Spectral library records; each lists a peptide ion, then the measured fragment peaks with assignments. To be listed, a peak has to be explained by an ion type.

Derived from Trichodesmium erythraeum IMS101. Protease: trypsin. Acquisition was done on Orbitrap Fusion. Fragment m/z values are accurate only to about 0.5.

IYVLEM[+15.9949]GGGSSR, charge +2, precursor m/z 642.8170
136.1: 100.0 imm. Y
175.1: 43.3 y1
249.2: 84.4 a2
277.1: 83.7 b2
376.2: 39.8 b3
520.2: 57.2 y6
667.3: 52.6 y7
796.4: 97.4 y8
797.3: 47.7 y8 M+1
909.5: 32.0 y9
1008.4: 35.9 y10
How sure: 0.99